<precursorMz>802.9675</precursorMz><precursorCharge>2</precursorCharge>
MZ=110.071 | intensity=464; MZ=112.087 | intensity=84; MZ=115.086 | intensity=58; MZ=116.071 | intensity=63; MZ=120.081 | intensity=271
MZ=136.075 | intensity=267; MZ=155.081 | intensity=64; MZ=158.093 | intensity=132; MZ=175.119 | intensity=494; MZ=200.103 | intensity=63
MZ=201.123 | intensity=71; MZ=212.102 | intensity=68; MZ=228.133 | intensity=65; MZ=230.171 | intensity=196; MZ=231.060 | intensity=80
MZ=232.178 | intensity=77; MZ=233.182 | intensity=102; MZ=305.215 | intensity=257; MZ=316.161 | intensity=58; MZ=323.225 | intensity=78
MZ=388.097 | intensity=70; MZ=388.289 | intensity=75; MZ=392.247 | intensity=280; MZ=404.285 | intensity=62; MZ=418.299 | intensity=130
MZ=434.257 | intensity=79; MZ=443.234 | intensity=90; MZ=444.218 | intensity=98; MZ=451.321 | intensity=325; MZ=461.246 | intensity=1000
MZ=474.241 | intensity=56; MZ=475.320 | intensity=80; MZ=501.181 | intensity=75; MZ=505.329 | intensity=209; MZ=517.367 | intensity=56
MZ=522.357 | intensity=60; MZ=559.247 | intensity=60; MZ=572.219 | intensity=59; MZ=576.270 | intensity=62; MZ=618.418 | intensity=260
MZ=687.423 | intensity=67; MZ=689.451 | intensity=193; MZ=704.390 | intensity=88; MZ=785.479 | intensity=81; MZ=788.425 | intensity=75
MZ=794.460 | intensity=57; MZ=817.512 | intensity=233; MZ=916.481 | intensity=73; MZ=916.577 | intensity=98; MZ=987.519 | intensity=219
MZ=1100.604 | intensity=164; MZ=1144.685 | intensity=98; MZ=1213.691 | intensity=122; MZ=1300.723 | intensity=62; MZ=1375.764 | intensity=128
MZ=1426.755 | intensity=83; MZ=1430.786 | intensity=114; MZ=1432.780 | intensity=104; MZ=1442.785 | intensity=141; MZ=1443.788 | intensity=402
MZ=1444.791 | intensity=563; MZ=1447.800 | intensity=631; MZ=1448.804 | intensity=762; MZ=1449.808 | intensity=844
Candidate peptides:
  (tmtpro)-SILAQVLDQSAR (confidence 0.99)
Modified residues: a TMTpro tag on the N-terminus
Elemental formula: C63[13C]7H122N18[15N]2O22
Calculated mass: 1603.9218 Da
Precursor mass error: -0.8 ppm
Intensity explained: 38%
Bonds covered: 9 of 11
Source protein: Programmed cell death protein 5 (PDCD5, O14737)
Position in protein: 42-53
Peptide ends: one end was not made by the enzyme
Interpreted peaks: 461.246: y4, 175.119: y1, 392.247: b1, 618.418: b3, 305.215: cleaved tag, 817.512: b5, 987.519: y9, 505.329: b2, 689.451: b4, 1100.604: y10, 158.093: y1-NH3, 1213.691: y11, 916.577: b6, 1144.685: b8, 444.218: y4-NH3, 443.234: y4-H2O, 112.087: R-NH3 immonium, 788.425: y7, 916.481: y8, 576.270: y5, 559.247: y5-NH3, 316.161: y3-NH3, 794.460: prec-NH3^2

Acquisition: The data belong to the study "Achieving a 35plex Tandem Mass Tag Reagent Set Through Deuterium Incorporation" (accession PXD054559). Sample organism: Homo sapiens. Recorded for this sample: material: cells. Proteolysis was carried out with trypsin. Tandem mass spectra were obtained by HCD.